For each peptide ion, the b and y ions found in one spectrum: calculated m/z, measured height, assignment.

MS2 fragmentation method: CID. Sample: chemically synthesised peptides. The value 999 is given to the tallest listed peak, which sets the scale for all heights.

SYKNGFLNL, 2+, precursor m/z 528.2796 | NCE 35
246.145|317 y2
247.124|21 b4^2
251.103|231 b2
275.635|1 b5^2
349.169|4 b6^2
359.229|157 y3
379.198|114 b3
462.732|999 b8^2
484.764|74 y8^2
493.241|73 b4
506.297|230 y4
550.262|53 b5
563.319|34 y5
677.362|235 y6
697.330|250 b6
805.457|907 y7
810.414|601 b7
924.457|175 b8
968.520|5 y8

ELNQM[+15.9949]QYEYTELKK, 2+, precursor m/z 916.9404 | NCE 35
275.208|45 y2
357.177|21 b3
388.292|200 y3
485.235|42 b4
517.334|164 y4
537.279|9 y8^2
601.309|30 y9^2
618.382|330 y5
632.271|52 b5
674.826|54 y10^2
738.856|145 y11^2
760.329|34 b6
781.445|534 y6
795.877|999 y12^2
843.888|58 b13^2
852.419|994 y13^2
910.488|98 y7
923.393|20 b7
1052.435|89 b8
1073.551|556 y8
1201.610|408 y9
1215.499|53 b9
1316.546|60 b10
1348.645|362 y10
1445.589|66 b11
1476.704|72 y11
1558.673|87 b12
1590.747|28 y12
1686.768|28 b13

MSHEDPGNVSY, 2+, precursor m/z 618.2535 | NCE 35
182.081|52 y1
269.113|477 y2
356.139|13 b3
368.182|77 y3
434.666|48 b8^2
482.225|17 y4
484.201|351 b9^2
485.181|26 b4
509.217|10 y9^2
527.717|959 b10^2
539.246|13 y5
552.733|7 y10^2
600.208|530 b5
636.299|394 y6
697.261|9 b6
751.326|35 y7
754.282|19 b7
868.325|204 b8
880.368|12 y8
967.394|999 b9
1017.427|4 y9
1054.426|112 b10
1104.459|9 y10

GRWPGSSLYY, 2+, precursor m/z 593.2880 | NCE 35
182.081|44 y1
214.130|15 b2
321.161|1 b6^2
345.145|220 y2
400.209|75 b3
421.219|54 b8^2
458.229|28 y3
497.262|10 b4
502.751|999 b9^2
545.261|18 y4
554.283|19 b5
564.777|9 y9^2
632.293|5 y5
641.315|32 b6
689.314|3 y6
728.347|31 b7
786.367|76 y7
841.432|316 b8
972.446|17 y8
1004.495|193 b9

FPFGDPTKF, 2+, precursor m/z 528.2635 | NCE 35
166.086|239 y1
245.128|180 b2
294.181|65 y2
304.158|13 y5^2
392.197|124 b3
395.229|60 y3
406.203|203 y7^2
445.724|442 b8^2
449.218|52 b4
454.729|999 y8^2
492.282|664 y4
564.245|476 b5
607.309|80 y5
661.298|54 b6
664.330|293 y6
762.346|303 b7
811.398|496 y7
890.441|477 b8
908.451|74 y8

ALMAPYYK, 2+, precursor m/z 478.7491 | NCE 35
147.113|4 y1
185.128|229 b2
285.650|1 y4^2
310.176|4 y2
316.169|99 b3
386.689|304 y6^2
387.206|304 b4
443.231|41 y7^2
473.239|1 y3
484.259|1 b5
570.292|155 y4
641.329|326 y5
647.322|4 b6
772.370|999 y6
810.385|22 b7
885.454|3 y7

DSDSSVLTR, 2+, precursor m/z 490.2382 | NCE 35
175.119|217 y1
203.066|341 b2
276.167|151 y2
288.179|8 y5^2
318.093|237 b3
331.695|6 y6^2
389.209|999 y7^2
389.251|999 y3
405.125|455 b4
432.725|90 y8^2
575.351|664 y5
591.226|347 b6
662.383|639 y6
704.310|72 b7
777.410|935 y7
805.357|14 b8
864.442|1 y8

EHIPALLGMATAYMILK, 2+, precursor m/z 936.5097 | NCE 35
267.109|34 b2
373.281|17 y3
380.193|356 b3
416.240|20 b8^2
477.246|5 b4
481.760|2 b9^2
504.321|24 y4
517.279|4 b10^2
521.277|5 y9^2
548.283|64 b5
603.321|5 b12^2
606.330|3 y11^2
661.367|78 b6
667.385|38 y5
684.853|11 b13^2
698.391|3 y13^2
738.422|60 y6
746.917|95 y14^2
750.373|17 b14^2
774.451|152 b7
803.459|173 y15^2
806.915|60 b15^2
831.472|30 b8
839.470|72 y7
863.457|59 b16^2
871.988|37 y16^2
910.507|87 y8
962.513|39 b9
1033.550|29 b10
1041.547|64 y9
1098.569|362 y10
1134.598|32 b11
1205.635|22 b12
1211.653|177 y11
1324.737|44 y12
1368.698|18 b13
1395.774|31 y13
1492.827|999 y14
1499.739|17 b14
1605.911|61 y15
1612.823|23 b15
1725.907|12 b16
1742.970|1 y16